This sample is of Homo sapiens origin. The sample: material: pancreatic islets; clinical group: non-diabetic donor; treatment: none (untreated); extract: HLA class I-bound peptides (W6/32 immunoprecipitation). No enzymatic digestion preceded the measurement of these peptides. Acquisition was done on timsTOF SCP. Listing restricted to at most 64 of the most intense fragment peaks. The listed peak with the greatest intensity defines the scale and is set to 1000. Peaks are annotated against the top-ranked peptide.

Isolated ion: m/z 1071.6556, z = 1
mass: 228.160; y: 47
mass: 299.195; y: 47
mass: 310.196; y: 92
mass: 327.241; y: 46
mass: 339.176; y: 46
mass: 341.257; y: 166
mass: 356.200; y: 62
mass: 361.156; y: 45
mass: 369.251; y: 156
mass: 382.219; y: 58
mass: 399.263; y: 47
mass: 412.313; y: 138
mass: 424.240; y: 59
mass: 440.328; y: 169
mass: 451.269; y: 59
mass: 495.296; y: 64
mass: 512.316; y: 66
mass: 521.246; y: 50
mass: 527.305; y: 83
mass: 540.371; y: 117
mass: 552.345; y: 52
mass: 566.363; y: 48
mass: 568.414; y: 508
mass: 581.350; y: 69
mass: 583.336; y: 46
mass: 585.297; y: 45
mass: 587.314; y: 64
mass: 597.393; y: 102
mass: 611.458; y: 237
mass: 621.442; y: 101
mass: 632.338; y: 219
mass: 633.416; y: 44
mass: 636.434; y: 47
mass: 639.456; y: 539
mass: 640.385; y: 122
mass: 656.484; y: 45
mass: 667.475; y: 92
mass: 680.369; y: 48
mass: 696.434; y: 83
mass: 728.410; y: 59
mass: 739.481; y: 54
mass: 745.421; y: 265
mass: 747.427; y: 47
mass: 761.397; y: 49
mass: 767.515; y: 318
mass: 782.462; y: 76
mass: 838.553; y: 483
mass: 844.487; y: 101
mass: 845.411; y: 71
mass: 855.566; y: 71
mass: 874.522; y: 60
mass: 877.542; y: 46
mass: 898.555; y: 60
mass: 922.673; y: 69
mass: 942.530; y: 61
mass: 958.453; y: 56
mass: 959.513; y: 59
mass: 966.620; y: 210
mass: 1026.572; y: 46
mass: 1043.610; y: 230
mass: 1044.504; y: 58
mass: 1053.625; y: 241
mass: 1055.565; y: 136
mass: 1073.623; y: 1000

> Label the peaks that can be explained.
b6 639.456 | b5 568.414 | b8 838.553 | b7 767.515 | y7 745.421 | a6 611.458 | y6 632.338 | b9 966.620 | b4 440.328 | int(KVL) 341.257 | y8 844.487 | b6-H2O 621.442 | b3 327.241

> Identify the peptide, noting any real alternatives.
  VKVLKAQAQS | near certain